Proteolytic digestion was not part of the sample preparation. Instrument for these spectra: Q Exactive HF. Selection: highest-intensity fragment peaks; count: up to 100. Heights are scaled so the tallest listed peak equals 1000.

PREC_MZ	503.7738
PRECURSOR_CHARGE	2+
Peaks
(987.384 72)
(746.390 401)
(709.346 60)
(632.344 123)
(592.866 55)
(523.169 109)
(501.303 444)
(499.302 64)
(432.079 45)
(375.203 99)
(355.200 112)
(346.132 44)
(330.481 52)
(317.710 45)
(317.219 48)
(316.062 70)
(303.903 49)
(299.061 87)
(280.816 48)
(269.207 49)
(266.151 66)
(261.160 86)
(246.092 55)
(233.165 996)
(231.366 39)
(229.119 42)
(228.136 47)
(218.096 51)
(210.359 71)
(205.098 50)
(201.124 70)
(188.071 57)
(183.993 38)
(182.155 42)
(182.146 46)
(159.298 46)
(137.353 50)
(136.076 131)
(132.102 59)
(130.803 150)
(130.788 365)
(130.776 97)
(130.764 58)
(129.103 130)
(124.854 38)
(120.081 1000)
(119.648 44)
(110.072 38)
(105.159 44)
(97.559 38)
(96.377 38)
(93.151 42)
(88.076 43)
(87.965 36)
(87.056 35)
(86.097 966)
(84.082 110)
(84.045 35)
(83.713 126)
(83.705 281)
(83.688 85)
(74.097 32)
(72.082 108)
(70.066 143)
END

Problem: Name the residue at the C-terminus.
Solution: Lysine (K)

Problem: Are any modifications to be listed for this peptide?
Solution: No, nothing to report.

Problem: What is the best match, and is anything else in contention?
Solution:
#1 FINMPSVAK, probability 95%

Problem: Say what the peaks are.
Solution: 70.066 P immonium | 72.082 V immonium | 84.082 K-NH3 immonium | 86.097 L/I immonium | 87.056 N immonium | 120.081 F immonium | 129.103 y1-H2O+ | 201.124 y2-NH3+ | 218.096 int(NM-CO) | 228.136 int(IN) | 233.165 a2+ | 246.092 int(NM) | 261.160 b2+ | 317.219 y3+ | 355.200 int(PSVA) | 375.203 b3+ | 501.303 y5+ | 632.344 y6+ | 746.390 y7+

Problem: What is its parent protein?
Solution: PHD finger protein 3 (PHF3, Q92576), residues 1212 to 1220.

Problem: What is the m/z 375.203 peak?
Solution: Ion b3+ is the peak at m/z 375.203: the first 3 residues (FIN), charge 1+.

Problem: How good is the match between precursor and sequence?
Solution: Against the calculated m/z of 503.7731, the error is +1.3 ppm.